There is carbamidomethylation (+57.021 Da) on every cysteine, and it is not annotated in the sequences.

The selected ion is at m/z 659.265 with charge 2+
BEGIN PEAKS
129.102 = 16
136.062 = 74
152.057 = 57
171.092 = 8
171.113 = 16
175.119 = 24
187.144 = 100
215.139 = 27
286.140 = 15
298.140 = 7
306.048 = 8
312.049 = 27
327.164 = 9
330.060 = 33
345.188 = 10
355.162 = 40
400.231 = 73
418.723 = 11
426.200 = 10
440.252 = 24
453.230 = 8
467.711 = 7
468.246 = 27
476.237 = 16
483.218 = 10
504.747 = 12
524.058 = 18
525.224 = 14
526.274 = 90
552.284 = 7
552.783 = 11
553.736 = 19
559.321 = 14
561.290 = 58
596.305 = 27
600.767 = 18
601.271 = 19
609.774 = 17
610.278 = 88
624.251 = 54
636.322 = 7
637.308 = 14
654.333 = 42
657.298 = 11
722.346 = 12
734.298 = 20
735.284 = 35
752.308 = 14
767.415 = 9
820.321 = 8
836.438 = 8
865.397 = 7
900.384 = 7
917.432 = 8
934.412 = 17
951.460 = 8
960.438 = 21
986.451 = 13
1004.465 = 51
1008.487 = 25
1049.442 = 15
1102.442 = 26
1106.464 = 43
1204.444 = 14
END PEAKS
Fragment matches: 171.11 is b2, 175.12 is y1, 286.14 is b3, 355.16 is b4-H3PO4, 400.23 is y3, 467.71 is y8-H3PO4 2+, 468.25 is b5-H3PO4, 525.22 is y9-H3PO4 2+, 526.27 is y5-H3PO4, 553.74 is y10-H3PO4 2+, 596.31 is b6-H3PO4, 610.28 is p-H3PO4 2+, 624.25 is y5, 654.33 is y6-H3PO4, 735.28 is y6-NH3, 752.31 is y6, 767.42 is y7-H3PO4, 820.32 is b8-H3PO4, 865.40 is y7, 934.41 is y8-H3PO4, 1049.44 is y9-H3PO4, 1106.46 is y10-H3PO4, 1204.44 is y10
Putative peptide: IGDS[+79.9663]LQGS[+79.9663]PQR
Conf.: very high
PTMs: phosphorylation on S4 and phosphorylation on S8
Calculated monoisotopic mass: 1316.5163 Da
Explained intensity: 45%
Bond coverage: 8 of 10
Measured neutral mass: 1316.515 Da

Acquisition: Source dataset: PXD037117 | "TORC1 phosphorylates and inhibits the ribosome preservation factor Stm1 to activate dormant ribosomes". The study covers Saccharomyces cerevisiae and Homo sapiens. Cells lysed in guanidine HCl, reduced, alkylated with chloroacetamide, trypsin digested, C18 desalted, Fe(III)-IMAC phosphopeptide enrichment; EASY-nLC 1200 C18 nanoLC, Orbitrap Fusion Lumos DDA with HCD and Orbitrap MS2. Instrument for these spectra: Orbitrap Fusion Lumos.